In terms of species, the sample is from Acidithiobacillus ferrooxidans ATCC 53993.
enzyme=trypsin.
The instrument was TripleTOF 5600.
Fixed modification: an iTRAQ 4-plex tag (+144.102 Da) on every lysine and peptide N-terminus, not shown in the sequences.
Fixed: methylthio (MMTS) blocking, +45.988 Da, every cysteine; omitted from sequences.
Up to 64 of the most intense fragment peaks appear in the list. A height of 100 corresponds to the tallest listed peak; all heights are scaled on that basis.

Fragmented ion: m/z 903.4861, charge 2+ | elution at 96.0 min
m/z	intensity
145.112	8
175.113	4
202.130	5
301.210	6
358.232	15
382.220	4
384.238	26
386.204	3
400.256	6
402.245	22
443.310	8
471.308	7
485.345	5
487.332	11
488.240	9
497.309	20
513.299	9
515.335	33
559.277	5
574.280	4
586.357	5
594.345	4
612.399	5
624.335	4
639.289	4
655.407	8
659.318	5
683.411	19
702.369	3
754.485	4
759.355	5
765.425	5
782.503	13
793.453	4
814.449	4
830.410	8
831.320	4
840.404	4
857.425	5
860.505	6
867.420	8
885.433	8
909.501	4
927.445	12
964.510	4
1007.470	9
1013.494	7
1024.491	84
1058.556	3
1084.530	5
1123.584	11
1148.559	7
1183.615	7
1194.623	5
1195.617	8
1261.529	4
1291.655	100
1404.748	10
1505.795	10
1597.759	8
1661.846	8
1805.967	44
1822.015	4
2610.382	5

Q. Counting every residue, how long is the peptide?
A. Peptide length = 19 residues.

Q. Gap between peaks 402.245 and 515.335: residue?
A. Peak-to-peak difference 113.090; matches leucine or isoleucine (L/I), residue mass 113.084.

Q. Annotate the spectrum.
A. 1291.655 -> y15, 1024.491 -> y12, 515.335 -> b4, 384.238 -> b3-H2O, 402.245 -> b3, 683.411 -> b6, 782.503 -> b7, 927.445 -> y11, 1123.584 -> y13, 1505.795 -> y17, 1404.748 -> y16, 1007.470 -> y12-NH3, 830.410 -> y10, 759.355 -> y9, 1194.623 -> y14, 202.130 -> b1, 574.280 -> y6

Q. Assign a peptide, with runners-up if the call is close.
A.
* GVTLPAVPPAGGAGMGPGR - confident

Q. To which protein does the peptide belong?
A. Uncharacterized protein (DN052_15545, A0A2W1KKU3), residues 85 to 103.

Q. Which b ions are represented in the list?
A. b1, b3, b4, b6 and b7.